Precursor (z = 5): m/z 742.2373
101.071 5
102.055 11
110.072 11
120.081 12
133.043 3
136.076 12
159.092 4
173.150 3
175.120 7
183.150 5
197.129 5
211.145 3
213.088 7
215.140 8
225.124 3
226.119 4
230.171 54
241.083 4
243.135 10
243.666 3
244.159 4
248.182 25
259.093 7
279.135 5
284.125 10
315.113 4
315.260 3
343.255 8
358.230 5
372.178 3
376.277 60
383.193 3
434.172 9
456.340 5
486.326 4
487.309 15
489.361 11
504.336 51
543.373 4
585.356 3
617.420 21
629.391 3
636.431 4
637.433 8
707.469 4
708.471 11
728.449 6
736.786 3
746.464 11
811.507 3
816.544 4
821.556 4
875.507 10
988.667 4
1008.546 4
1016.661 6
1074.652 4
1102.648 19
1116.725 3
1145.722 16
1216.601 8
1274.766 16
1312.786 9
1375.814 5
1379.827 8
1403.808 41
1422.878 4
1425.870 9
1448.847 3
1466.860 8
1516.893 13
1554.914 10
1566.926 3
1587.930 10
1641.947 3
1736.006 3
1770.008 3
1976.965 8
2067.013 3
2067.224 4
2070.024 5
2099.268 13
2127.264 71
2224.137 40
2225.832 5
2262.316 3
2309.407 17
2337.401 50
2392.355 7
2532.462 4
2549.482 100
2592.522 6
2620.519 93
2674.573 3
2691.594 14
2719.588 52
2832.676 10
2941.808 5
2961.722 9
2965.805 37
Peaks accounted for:
- Q immonium, 101.071
- E immonium, 102.055
- C(cam) immonium, 133.043
- internal-PL-CO, 183.150
- internal-PL, 211.145
- internal-PD, 213.088
- internal-LE-CO, 215.140
- internal-LE-H2O, 225.124
- intact tag, 230.171
- internal-EE-H2O, 241.083
- internal-LE, 243.135
- y2-NH3(2+), 244.159
- internal-EE, 259.093
- internal-PDA, 284.125
- b1, 358.230
- internal-LEE, 372.178
- y1, 376.277
- internal-PDAV, 383.193
- y2-H2O, 486.326
- y2-NH3, 487.309
- y2, 504.336
- b3, 585.356
- y3, 617.420
- y4-H2O, 728.449
- y4, 746.464
- y5, 875.507
- a5, 1074.652
- b5, 1102.648
- b7, 1312.786
- b8, 1425.870
- b9, 1554.914
- b10, 1641.947
- b11, 1770.008
- a12, 2099.268
- b12, 2127.264
- a14, 2309.407
- b14, 2337.401
- b16-NH3, 2532.462
- b16, 2549.482
- a17, 2592.522
- b17, 2620.519
- a18, 2691.594
- b18, 2719.588
- b19, 2832.676
- b20, 2961.722
Peptide: (+229.16)-QVQC(+57.02)K(+229.16)PLLESQK(+229.16)PLPDAVLEELQK(+229.16) - 99%
Modified residues: a TMT 6/10/11-plex tag on the N-terminus, carbamidomethylation on C4, a TMT 6/10/11-plex tag on K5, a TMT 6/10/11-plex tag on K12 and a TMT 6/10/11-plex tag on K24 | Molecular formula: C155[13C]16H288N36[15N]4O47S | Calculated mass: 3706.1514 Da | Mass error: -0.4 ppm | Share of listed intensity explained: 64% | Bonds covered: 18 of 23 | Protein match: Superkiller complex protein 3 (SKIC3, Q6PGP7) | Species: Homo sapiens | Neutral mass: 3706.150 Da | Residues whose order the peaks leave open: V2-Q3, C4-K5, P6-L7, P13-L14, P15-D16

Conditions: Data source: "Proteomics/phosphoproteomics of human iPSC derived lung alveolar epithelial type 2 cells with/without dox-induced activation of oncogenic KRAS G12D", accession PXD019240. Organism of origin: Homo sapiens. Conditions of this sample: strain: iPSC line with NKX2-1 GFP and SFTPC tdTomato reporters; material: iPSC-derived alveolar epithelial type 2 cells; genotype: doxycycline-inducible KRAS G12D in AAVS1; extract: whole proteome; tmt mix: doxycycline vs vehicle. enzyme=trypsin. The spectra were recorded on Q Exactive HF-X. Note that fragments of known charge are reported as if singly charged.